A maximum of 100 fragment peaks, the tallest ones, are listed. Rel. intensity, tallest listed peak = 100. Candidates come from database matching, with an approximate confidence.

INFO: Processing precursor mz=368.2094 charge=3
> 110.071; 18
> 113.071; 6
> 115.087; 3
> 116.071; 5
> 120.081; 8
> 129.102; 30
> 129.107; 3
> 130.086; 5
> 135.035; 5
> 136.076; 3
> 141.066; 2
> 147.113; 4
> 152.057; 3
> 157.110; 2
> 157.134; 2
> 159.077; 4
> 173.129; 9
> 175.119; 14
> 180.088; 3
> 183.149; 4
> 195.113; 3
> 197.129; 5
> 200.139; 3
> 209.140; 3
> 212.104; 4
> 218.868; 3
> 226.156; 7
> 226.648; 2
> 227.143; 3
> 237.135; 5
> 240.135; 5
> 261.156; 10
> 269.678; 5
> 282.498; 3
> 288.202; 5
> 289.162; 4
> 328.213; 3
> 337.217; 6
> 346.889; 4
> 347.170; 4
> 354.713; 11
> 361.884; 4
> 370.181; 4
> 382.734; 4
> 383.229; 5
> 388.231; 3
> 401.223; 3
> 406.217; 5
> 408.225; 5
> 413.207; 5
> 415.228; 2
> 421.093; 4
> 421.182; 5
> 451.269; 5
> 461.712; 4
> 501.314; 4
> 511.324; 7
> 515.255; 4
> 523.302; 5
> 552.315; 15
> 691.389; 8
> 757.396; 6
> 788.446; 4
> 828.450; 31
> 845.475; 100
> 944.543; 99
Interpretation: GTVHRTYLR, probability 0.99
Precursor mass error: +1.9 ppm; Protein match: Interleukin-6 receptor subunit beta (IL6ST, P40189); Taxon: Homo sapiens; Order taken from the database: none
Fragment annotation: y1 175.119, y2 288.202, y3 451.269, y4 552.315, y5++ 354.713, y6 845.475, y6+++ 282.498, y7 944.543, y8++ 523.302, b2 159.077, y1-H2O 157.110, y5-NH3 691.389, y6-NH3 828.450, b2-H2O 141.066, b3-H2O 240.135, internal-VH-CO 209.140, internal-VH 237.135, Imm-H 110.071, Imm-Y 136.076

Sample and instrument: The sample was obtained from Homo sapiens. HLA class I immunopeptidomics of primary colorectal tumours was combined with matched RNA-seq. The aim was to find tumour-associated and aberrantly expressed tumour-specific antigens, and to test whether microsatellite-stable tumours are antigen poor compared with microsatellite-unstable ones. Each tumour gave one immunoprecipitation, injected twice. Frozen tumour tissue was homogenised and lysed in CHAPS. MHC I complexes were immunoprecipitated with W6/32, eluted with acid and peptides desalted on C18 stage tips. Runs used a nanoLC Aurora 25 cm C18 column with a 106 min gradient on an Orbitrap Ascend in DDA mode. Sample details: material: primary tumor tissue (colon); clinical group: gastrointestinal stromal tumor; extract: HLA class I peptides (W6/32 immunoprecipitation). The spectra come from peptides that were not subjected to protease digestion. Acquired on Orbitrap Ascend.